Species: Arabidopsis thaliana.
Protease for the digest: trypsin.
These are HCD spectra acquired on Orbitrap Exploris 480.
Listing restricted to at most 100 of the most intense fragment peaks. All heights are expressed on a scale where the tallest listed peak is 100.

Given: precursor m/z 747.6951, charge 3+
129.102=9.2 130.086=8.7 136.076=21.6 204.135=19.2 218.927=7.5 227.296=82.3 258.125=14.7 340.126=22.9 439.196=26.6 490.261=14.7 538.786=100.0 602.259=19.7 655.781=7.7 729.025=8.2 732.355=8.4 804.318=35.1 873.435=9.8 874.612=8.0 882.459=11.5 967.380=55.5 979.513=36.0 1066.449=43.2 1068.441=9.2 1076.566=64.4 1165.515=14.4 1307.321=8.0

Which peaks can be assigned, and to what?
  204.14 y2
  882.46 y8
  979.51 y9
  490.26 y9(2+)
  1076.57 y10
  538.79 y10(2+)
  340.13 b3
  439.20 b4
  602.26 b5
  804.32 b7
  967.38 b8
  1066.45 b9
  1165.52 b10
  129.10 y1-H2O
  130.09 y1-NH3
  136.08 immonium Y

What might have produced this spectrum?
DSHVYSDYVVPPSYDSLLGK (almost certain)

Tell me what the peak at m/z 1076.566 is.
Ion y10 is the peak at m/z 1076.566: the last 10 residues (PPSYDSLLGK), charge 1+.